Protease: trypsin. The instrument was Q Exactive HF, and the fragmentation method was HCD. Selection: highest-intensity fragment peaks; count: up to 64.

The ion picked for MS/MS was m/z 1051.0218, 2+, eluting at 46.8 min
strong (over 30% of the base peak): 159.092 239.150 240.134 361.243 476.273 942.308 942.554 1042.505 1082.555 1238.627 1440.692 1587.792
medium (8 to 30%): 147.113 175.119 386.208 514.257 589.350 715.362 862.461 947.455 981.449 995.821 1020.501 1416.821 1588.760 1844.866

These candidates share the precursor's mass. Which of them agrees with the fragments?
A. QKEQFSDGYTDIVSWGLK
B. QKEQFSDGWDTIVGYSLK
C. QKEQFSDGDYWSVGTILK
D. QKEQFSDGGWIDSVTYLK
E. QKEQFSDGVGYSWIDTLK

E
Matched ions (b and y): 7 for A, 7 for B, 7 for C, 7 for D and 12 for E.

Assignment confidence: 99%
Ions assigned: y1 (147.11), immonium W (159.09), b2-18 (239.15), b2-17 (240.13), y3 (361.24), b3 (386.21), y4 (476.27), b4 (514.26), y5 (589.35), y7 (862.46), precursor-17^2 (1042.51), y9 (1082.56), y11 (1238.63), y13 (1440.69), y14 (1587.79), y16 (1844.87)